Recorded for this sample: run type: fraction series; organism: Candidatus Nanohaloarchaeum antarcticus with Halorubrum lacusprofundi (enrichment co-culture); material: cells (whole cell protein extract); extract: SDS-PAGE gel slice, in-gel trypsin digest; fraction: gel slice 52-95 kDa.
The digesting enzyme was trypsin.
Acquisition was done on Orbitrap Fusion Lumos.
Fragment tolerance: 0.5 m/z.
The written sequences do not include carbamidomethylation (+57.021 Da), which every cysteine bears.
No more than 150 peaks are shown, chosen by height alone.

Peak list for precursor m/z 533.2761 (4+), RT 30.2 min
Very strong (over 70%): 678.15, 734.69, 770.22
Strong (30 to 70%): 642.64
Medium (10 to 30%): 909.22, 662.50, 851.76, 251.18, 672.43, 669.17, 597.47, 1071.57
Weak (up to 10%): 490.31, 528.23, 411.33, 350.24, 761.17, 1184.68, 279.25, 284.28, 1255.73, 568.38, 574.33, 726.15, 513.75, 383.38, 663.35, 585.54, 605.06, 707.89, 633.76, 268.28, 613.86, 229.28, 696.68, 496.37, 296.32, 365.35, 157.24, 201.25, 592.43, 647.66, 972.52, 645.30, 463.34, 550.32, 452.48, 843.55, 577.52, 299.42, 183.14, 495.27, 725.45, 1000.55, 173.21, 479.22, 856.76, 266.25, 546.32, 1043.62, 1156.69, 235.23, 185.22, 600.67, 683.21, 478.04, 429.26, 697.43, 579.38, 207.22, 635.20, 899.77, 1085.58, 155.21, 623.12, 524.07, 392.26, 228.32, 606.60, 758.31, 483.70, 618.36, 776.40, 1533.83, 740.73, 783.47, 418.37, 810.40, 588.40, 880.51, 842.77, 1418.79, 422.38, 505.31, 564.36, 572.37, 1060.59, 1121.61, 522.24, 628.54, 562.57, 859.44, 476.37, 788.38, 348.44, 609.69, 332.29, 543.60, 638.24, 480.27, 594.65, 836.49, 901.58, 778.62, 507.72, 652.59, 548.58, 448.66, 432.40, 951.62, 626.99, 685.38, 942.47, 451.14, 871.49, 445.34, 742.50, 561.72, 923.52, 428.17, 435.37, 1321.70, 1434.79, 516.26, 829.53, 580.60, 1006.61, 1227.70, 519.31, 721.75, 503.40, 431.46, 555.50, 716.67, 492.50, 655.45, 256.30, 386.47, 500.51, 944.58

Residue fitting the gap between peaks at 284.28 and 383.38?
They sit 99.10 apart, and that matches valine (V) (residue mass 99.07).

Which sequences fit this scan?
EAIDYALANDRDSVTLVHK 99%

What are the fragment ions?
173.21 a2+ | 201.25 b2+ | 266.25 y2-H2O+ | 284.28 y2+ | 383.38 y3+ | 411.33 b4-H2O+ | 429.26 b4+ | 490.31 y13+++ | 496.37 y4+ | 528.23 y9++ | 574.33 b5-H2O+ | 579.38 y5-H2O+ | 585.54 y10++ | 592.43 b5+ | 597.47 y5+ | 642.64 y11++ | 645.30 b6-H2O+ | 669.17 y12-H2O++ or y12-NH3++ | 678.15 y12++ | 734.69 y13++ | 761.17 y14-H2O++ | 770.22 y14++ | 851.76 y15++ | 909.22 y16++

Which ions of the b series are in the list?
b2, b4 and b5.

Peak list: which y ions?
y2, y3, y4, y5, y9, y10, y11, y12, y13, y14, y15 and y16.

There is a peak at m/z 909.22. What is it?
You are looking at y16++ at m/z 909.22, which corresponds to the last 16 residues (DYALANDRDSVTLVHK), charge 2+.

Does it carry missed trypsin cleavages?
1 in total, after R11.